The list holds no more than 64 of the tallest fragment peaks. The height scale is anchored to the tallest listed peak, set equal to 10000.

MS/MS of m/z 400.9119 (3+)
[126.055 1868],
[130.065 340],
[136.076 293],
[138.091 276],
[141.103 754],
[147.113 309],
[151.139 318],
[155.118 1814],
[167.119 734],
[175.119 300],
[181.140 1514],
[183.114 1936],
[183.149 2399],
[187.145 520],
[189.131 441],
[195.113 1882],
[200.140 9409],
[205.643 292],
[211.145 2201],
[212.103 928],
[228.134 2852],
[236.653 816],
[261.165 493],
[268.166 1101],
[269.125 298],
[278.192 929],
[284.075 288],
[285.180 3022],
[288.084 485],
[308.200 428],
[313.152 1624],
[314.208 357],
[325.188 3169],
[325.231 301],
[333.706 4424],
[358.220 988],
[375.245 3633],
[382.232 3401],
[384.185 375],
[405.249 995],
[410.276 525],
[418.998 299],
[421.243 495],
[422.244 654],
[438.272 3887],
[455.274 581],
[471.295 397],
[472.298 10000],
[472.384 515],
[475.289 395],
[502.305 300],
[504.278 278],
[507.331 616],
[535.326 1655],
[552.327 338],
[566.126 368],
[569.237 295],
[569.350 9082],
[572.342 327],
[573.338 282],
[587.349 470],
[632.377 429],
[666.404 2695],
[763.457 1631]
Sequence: NLPLPPPPPPR(+6.02)
Probability: 99%
Modifications: a heavy SILAC label on R11
Molecular formula: C51[13C]6H91N15O13
Share of listed intensity explained: 79%
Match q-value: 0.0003
Protein match: Heterogeneous nuclear ribonucleoprotein K (HNRNPK, P61978)
Protein positions: 306-316
Organism: Homo sapiens
Neutral mass: 1199.714 Da
Order taken from the database: N1-L2
Fragment matches:
[126.055 1868] <unknown>,
[130.065 340] <unknown>,
[136.076 293] <unknown>,
[138.091 276] <unknown>,
[141.103 754] <unknown>,
[147.113 309] <unknown>,
[151.139 318] <unknown>,
[155.118 1814] <unknown>,
[167.119 734] <internal PP-CO>,
[175.119 300] <unknown>,
[181.140 1514] <y1>,
[183.114 1936] <unknown>,
[183.149 2399] <internal LP-CO>,
[187.145 520] <unknown>,
[189.131 441] <unknown>,
[195.113 1882] <internal PP>,
[200.140 9409] <a2>,
[205.643 292] <unknown>,
[211.145 2201] <internal LP>,
[212.103 928] <unknown>,
[228.134 2852] <b2>,
[236.653 816] <y4 2+>,
[261.165 493] <y2-NH3>,
[268.166 1101] <unknown>,
[269.125 298] <unknown>,
[278.192 929] <y2>,
[284.075 288] <unknown>,
[285.180 3022] <y5 2+>,
[288.084 485] <unknown>,
[308.200 428] <internal PLP>,
[313.152 1624] <unknown>,
[314.208 357] <unknown>,
[325.188 3169] <b3>,
[325.231 301] <unknown>,
[333.706 4424] <y6 2+>,
[358.220 988] <y3-NH3>,
[375.245 3633] <y3>,
[382.232 3401] <y7 2+>,
[384.185 375] <unknown>,
[405.249 995] <internal PLPP>,
[410.276 525] <a4>,
[418.998 299] <unknown>,
[421.243 495] <b4-NH3>,
[422.244 654] <unknown>,
[438.272 3887] <b4>,
[455.274 581] <y4-NH3>,
[471.295 397] <unknown>,
[472.298 10000] <y4>,
[472.384 515] <unknown>,
[475.289 395] <unknown>,
[502.305 300] <internal PLPPP>,
[504.278 278] <unknown>,
[507.331 616] <a5>,
[535.326 1655] <b5>,
[552.327 338] <y5-NH3>,
[566.126 368] <unknown>,
[569.237 295] <unknown>,
[569.350 9082] <y5>,
[572.342 327] <unknown>,
[573.338 282] <unknown>,
[587.349 470] <unknown>,
[632.377 429] <b6>,
[666.404 2695] <y6>,
[763.457 1631] <y7>

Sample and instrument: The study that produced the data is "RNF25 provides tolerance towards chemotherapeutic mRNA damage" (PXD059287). Organism(s): Homo sapiens. Experimental condition: strain: HAP1; material: cells; dose: 5 µM; time: 4 hours; extract: diGly (ubiquitin remnant) peptide enrichment. Protease: trypsin. Mass spectrometer: Q Exactive Plus. Fragmentation method: HCD.